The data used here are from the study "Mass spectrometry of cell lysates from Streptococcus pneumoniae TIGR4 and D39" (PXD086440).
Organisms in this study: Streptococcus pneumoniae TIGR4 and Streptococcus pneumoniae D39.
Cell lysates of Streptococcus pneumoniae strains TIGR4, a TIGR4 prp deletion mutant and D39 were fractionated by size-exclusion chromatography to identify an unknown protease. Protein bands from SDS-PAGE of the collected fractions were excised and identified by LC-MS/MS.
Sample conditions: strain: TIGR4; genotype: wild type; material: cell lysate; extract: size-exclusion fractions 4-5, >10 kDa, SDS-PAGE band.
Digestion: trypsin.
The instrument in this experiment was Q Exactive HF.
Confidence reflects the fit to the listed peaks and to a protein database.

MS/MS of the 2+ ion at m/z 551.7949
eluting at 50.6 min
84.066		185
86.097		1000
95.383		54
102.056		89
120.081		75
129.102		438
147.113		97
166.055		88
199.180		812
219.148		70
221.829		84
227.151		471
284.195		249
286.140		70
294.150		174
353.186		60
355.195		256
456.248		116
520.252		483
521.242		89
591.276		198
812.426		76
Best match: LLGVEAPEKM(ox)
Conf.: 99%
Next best: n/a
Chemical formula: C48H83N11O16S; Calculated monoisotopic mass: 1101.5740 Da; Precursor error: +1.1 ppm; Taxon: Streptococcus pneumoniae; Measured neutral mass: 1101.575 Da; Order not fixed by the main ion series: L1-G3, V4-E5, P7-E8
Ions assigned:
| m/z | ion |
|---|---|
| 166.06 | y1 |
| 294.15 | y2 |
| 520.25 | y4 |
| 591.28 | y5 |
| 284.20 | b3 |
| 456.25 | y4-CH4SO |
| 199.18 | a2 |
| 286.14 | internal-GVE |
| 86.10 | imm(L/I) |
| 102.06 | imm(E) |